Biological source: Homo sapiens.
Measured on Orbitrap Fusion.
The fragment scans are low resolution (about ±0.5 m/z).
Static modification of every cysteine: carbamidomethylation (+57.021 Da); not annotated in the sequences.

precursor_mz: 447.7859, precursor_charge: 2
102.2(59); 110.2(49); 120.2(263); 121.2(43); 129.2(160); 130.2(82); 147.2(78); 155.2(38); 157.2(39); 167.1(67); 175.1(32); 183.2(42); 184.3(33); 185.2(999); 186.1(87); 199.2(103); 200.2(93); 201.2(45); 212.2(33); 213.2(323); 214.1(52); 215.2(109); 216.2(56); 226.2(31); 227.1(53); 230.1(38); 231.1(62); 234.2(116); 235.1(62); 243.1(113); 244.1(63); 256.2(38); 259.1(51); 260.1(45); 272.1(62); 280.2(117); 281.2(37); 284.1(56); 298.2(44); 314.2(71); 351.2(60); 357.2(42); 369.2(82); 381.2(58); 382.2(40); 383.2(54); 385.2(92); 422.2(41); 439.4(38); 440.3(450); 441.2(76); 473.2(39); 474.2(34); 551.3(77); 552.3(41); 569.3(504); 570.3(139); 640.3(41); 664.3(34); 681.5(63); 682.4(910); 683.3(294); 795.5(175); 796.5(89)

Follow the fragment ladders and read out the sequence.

Precursor record: m/z 447.7859 | charge 2+ | neutral mass 893.557 Da.

Here is the y series, read from the C-terminus and starting from water plus a proton (19.018):
y? 369.2: +350.2 = an unread stretch
y? 440.3: +71.1 = A
y? 569.3: +129.0 = E
y? 682.4: +113.1 = L/I
y? 795.5: +113.1 = L/I
Spacing between the final y ion and MH+: 99.1 = V

What the steps support is VLLEA{350.2}; they leave the rest open. Read L as L or I.

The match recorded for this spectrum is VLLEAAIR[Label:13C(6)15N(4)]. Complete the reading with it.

AIR[Label:13C(6)15N(4)] accounts for the 350.2 gap (calc. 350.231).
The peptide's calculated mass is 893.557 Da.

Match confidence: confident, 99%
Peaks accounted for: [(369.2, "y3"), (440.3, "y4"), (569.3, "y5"), (682.4, "y6"), (795.5, "y7"), (213.2, "b2"), (167.1, "y1-H2O"), (280.2, "y2-H2O"), (351.2, "y3-H2O"), (422.2, "y4-H2O"), (551.3, "y5-H2O"), (664.3, "y6-H2O"), (185.2, "a2 or y1"), (441.2, "y4 M+1"), (570.3, "y5 M+1"), (683.3, "y6 M+1"), (796.5, "y7 M+1")]